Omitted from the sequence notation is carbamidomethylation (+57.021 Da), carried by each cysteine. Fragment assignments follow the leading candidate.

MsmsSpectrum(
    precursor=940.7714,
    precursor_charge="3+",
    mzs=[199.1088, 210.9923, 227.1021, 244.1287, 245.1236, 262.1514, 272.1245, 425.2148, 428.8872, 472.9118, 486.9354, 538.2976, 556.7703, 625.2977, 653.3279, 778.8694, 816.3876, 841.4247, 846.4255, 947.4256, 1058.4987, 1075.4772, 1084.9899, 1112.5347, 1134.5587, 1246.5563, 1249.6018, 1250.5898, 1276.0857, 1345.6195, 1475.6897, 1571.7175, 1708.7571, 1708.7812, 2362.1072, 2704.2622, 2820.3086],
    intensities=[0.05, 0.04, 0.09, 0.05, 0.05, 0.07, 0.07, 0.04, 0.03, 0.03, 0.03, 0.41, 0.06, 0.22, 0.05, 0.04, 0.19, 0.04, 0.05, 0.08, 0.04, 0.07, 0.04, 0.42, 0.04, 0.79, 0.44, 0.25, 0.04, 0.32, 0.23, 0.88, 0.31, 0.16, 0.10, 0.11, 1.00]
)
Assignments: 262.1514 [y2 +SR]; 425.2148 [y3 +Y]; 538.2976 [y4 +L]; 653.3279 [y5 +D]; 816.3876 [y6 +Y]; 947.4256 [y7 +M]; 1075.4772 [y8 +Q]; 1246.5563 [y10 +GN]; 1345.6195 [y11 +V]; 1571.7175 [y13 +PE]; 1708.7812 [y14 +H]; 272.1245 [b3 +DGV]; 1112.5347 [b11]; 556.7703 [b11++]; 1249.6018 [b12 +H]; 625.2977 [b12++]; 1475.6897 [b14 +PE]; 245.1236 [y2-NH3]; 778.8694 [b15-H2O++]; 244.1287 [a3]; 2820.3086 [parent]; 199.1088 [int PE-CO]; 227.1021 [int PE]
Candidate: DGVGEGKTRPDHPEVGNQMYDLYSR
Certainty: 99%
Precursor mass error: -0.3 ppm; Cleavages seen: 12 of 24; Source protein: A-type ATP synthase subunit B (atpB, A0A060HSU8); Residues: 359-383; Order not fixed by the main ion series: D1-V3, G4-D11, P13-E14, G16-N17, S24-R25

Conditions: The biological material was derived from Nitrososphaera viennensis EN76. Sample conditions: strain: EN76; material: cells; treatment: copper limitation (TETA chelator); time: 13 days; extract: TRIzol protein extract. Digestion was done with trypsin. Mass spectrometer used: Q Exactive Plus. Charge deconvolution was applied to those fragments whose charge was readable.